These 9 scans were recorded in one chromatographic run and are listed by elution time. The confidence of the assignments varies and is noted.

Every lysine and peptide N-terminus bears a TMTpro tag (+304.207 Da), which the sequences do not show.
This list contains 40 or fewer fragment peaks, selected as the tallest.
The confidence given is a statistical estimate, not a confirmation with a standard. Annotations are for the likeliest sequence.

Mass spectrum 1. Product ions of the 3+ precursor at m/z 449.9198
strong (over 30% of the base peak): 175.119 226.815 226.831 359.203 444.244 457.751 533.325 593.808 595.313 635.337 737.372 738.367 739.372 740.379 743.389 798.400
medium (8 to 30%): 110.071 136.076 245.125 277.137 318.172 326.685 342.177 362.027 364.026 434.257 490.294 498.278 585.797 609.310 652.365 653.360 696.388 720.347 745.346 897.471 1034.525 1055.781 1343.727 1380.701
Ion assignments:
- 175.12: y_1 +R
- 359.20: y_3 +PS
- 652.37: y_5 +HR
- 326.69: y_5^2
- 457.75: y_7^2 +VY
- 434.26: b_1 +E
- 533.33: b_2 +V
- 696.39: b_3 +Y
- 245.13: y_2-NH3
- 342.18: y_3-NH3
- 498.28: y_4-NH3
- 635.34: y_5-NH3
- 318.17: y_5-NH3^2
- 798.40: y_6-NH3
- 897.47: y_7-NH3
- 444.24: p-NH3^3
- 110.07: Imm-H
- 136.08: Imm-Y
Top hit: EVYHRPSR (likely, 80%)

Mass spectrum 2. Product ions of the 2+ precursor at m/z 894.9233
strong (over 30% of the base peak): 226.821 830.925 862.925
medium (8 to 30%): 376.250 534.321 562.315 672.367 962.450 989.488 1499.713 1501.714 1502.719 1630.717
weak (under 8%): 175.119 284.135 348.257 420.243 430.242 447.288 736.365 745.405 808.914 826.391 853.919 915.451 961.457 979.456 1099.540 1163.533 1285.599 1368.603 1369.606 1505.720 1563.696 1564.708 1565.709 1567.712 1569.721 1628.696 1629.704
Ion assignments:
- 175.12: y_1 +R
- 736.37: y_6
- 979.46: y_9 +GAD
- 376.25: b_1 +A
- 447.29: b_2 +A
- 562.32: b_3 +D
- 430.24: y_4-CH4SO
- 672.37: y_6-CH4SO
- 915.45: y_9-CH4SO
- 1163.53: y_11-CH4SO
- 989.49: b_8-CH4SO
- 348.26: a_1
- 534.32: a_3
- 862.93: p-CH4SO^2
Top hit: AADM(ox)TGADIEAM(ox)TR (very likely, 90%)
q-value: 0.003

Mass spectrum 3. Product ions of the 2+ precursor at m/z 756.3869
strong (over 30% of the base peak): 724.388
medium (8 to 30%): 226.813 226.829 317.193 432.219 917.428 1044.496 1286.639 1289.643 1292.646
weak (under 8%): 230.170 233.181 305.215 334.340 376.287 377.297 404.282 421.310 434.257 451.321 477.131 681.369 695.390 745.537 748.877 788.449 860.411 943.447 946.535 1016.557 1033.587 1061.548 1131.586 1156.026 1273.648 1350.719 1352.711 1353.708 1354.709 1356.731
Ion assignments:
- 317.19: y_3 +AAR
- 432.22: y_4 +D
- 860.41: y_8
- 404.28: b_1 +V
- 943.45: y_9-CH4SO
- 1044.50: y_10-CH4SO
- 788.45: b_5-CH4SO
- 1016.56: b_7-CH4SO
- 1131.59: b_8-CH4SO
- 376.29: a_1
- 724.39: p-CH4SO^2
- 305.22: whole tag
Top hit: VTM(ox)AELDDAAR (very likely, 90%)
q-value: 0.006

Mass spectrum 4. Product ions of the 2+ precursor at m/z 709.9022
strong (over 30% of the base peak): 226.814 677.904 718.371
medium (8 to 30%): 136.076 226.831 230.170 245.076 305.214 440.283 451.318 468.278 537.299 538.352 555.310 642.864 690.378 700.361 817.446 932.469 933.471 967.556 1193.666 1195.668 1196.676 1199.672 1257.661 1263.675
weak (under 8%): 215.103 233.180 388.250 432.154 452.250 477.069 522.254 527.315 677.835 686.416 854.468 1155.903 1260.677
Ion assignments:
- 451.32: y_1 +K
- 538.35: y_2 +S
- 854.47: y_5 +GQM
- 967.56: y_6 +L
- 452.25: b_1 +M(ox)
- 686.42: b_4-CH4SO
- 677.90: p-CH4SO^2
- 305.21: whole tag
Top hit: M(ox)LGQMSK (very likely, 90%)
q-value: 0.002

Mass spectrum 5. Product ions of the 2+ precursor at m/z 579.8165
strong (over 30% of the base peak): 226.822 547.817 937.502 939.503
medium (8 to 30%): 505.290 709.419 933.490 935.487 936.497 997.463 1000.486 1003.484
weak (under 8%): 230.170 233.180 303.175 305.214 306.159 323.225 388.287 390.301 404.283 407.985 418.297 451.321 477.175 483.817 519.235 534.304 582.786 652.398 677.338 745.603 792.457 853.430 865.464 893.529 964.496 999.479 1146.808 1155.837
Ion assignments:
- 303.18: y_2 +QR
- 418.30: b_1 +L
- 652.40: b_3 +FS
- 709.42: b_4 +G
- 677.34: y_6-CH4SO
- 792.46: b_5-CH4SO
- 390.30: a_1
- 547.82: p-CH4SO^2
- 305.21: whole tag
Top hit: LFSGM(ox)QR (very likely, 90%)
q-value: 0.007

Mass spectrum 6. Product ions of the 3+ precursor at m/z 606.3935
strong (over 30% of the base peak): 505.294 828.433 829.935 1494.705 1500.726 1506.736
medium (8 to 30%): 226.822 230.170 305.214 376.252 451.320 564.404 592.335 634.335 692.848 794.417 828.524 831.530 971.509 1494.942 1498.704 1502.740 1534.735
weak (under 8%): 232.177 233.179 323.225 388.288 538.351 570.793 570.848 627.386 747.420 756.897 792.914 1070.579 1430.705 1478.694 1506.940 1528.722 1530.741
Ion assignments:
- 451.32: y_1 +K
- 564.40: y_2 +L
- 570.85: b_5^2
- 627.39: b_6^2 +L
- 305.21: whole tag
Top hit: KTNTSLLK (likely, 65%)

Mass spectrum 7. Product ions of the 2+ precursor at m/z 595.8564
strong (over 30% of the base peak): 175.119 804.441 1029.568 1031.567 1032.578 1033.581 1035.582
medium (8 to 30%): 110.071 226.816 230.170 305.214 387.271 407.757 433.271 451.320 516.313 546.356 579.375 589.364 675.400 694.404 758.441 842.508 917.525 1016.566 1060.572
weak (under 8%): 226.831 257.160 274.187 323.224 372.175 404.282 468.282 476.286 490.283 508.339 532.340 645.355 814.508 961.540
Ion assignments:
- 175.12: y_1 +R
- 274.19: y_2 +V
- 387.27: y_3 +L
- 516.31: y_4 +E
- 645.36: y_5 +E
- 758.44: y_6 +I
- 433.27: b_1 +Q
- 546.36: b_2 +I
- 675.40: b_3 +E
- 804.44: b_4 +E
- 917.53: b_5 +L
- 257.16: y_2-NH3
- 372.18: int IEE
- 305.21: whole tag
Top hit: QIEELVR (toss-up, 60%); else QIEEIVR (long shot, 35%)
The I/L forms fit the peaks equally well.

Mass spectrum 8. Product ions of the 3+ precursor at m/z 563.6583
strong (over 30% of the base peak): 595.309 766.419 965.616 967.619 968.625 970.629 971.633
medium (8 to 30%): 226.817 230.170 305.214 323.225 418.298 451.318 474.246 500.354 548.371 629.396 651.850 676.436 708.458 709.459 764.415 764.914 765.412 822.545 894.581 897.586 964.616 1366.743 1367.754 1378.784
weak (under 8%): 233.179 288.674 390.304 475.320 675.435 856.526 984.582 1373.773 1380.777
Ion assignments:
- 500.35: y_4
- 629.40: y_5 +E
- 856.53: y_7 +NL
- 984.58: y_8 +Q
- 288.67: b_2^2 +RD
- 474.25: b_5^2 +EQN
- 595.31: b_7^2 +LE
- 651.85: b_8^2 +L
- 305.21: whole tag
Top hit: RDEQNLELVLR (very likely, 90%)
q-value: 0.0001

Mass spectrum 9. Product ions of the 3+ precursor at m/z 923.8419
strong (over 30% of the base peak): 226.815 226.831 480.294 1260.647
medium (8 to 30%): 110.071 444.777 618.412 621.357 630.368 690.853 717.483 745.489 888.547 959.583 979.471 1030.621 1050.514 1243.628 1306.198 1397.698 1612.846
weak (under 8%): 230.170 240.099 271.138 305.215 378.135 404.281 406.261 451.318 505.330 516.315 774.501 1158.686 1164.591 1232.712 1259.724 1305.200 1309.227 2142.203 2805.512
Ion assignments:
- 979.47: y_9
- 1050.51: y_10 +A
- 1260.65: y_12 +PI
- 1397.70: y_13 +H
- 406.26: b_1 +T
- 505.33: b_2 +V
- 618.41: b_3 +L
- 717.48: b_4 +V
- 774.50: b_5 +G
- 888.55: b_6 +N
- 959.58: b_7 +A
- 1030.62: b_8 +A
- 1158.69: b_9 +Q
- 1259.72: b_10 +T
- 1243.63: y_12-NH3
- 271.14: int VGN
- 110.07: Imm-H
- 305.22: whole tag
Top hit: TVLVGNAAQTLHPIAGQGFNLGMR (near certain, 99%)
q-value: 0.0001

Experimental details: Protease used: trypsin. Instrument for these spectra: Orbitrap Fusion Lumos.